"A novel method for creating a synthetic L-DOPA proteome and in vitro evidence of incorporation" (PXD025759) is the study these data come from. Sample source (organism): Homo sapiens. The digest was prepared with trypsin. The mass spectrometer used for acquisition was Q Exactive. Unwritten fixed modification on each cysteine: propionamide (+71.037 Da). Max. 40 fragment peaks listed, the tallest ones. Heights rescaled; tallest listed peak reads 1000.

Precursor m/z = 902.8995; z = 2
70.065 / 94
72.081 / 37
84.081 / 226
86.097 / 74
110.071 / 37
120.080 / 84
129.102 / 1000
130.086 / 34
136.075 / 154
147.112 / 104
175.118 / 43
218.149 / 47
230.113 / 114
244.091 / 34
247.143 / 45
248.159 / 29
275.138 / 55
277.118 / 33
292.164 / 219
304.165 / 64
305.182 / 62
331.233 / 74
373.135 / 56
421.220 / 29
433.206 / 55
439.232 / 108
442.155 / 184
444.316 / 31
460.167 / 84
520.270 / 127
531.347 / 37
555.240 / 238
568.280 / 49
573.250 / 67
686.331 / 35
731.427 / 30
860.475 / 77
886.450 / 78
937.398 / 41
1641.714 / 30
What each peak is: 147.112 y1+ | 248.159 y2+ | 305.182 y3+ | 520.270 y6+ | 937.398 y10+ | 1641.714 y15+ | 292.164 b2+ | 439.232 b3+ | 568.280 b4+ | 129.102 y1-H2O+ | 130.086 y1-NH3+ | 275.138 b2-NH3+ | 421.220 b3-H2O+ | 84.081 imm(K-NH3) | 120.080 imm(F) | 136.075 imm(Y)
What it could be:
#1 YKFENWGACDGGTGTK, probability 99%
Modified residues: only the fixed ones; Formula: C79H113N21O26S; Theoretical neutral mass: 1803.7886 Da; Measured neutral mass: 1803.784 Da; Residues whose order the peaks leave open: N5-W6, G7-D10, G11-T13